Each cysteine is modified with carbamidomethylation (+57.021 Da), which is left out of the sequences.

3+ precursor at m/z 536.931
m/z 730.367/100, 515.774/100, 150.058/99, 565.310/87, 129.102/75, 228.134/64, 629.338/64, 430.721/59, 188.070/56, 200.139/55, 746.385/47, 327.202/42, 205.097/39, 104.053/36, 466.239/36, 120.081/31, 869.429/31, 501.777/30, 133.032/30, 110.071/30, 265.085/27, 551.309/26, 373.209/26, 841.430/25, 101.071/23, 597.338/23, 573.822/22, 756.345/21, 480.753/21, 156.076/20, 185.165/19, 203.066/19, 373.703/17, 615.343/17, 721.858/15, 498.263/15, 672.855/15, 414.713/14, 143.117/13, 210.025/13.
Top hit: IGRRFDDAVVQSDM
Reliability: almost certain, 99%
Other contenders: none in contention
Modified residues: none
Elemental formula: C67H109N21O23S
Calculated mass: 1607.7726 Da
Bond coverage: 8 of 13
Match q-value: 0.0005
Protein match: Heat shock cognate 71 kDa protein (HSPA8, P11142)
Position in protein: 74-87
Observed mass: 1607.771 Da
Assigned peaks: 101.071 imm. Q | 104.053 imm. M | 120.081 imm. F | 143.117 a2 | 150.058 y1 | 200.139 internal-VQ-CO | 203.066 internal-SD | 228.134 internal-VQ | 265.085 y2 | 327.202 internal-VVQ | 373.209 b6²⁺ | 430.721 b7²⁺ | 466.239 b8²⁺ | 515.774 b9²⁺ | 565.310 b10²⁺ | 629.338 b11²⁺ | 672.855 b12²⁺ | 721.858 b13-NH3²⁺ | 730.367 b13²⁺

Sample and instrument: Taxon: Homo sapiens. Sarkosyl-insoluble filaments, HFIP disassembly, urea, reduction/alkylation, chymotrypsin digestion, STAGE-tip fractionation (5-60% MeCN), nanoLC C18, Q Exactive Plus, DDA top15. The sample: material: prefrontal cortex, sarkosyl-insoluble filament extract; clinical group: FTLD-TDP type C; extract: sarkosyl-insoluble, chymotrypsin digest; fraction: 3. The digestion used chymotrypsin. Instrument: Q Exactive Plus (fragmentation by HCD).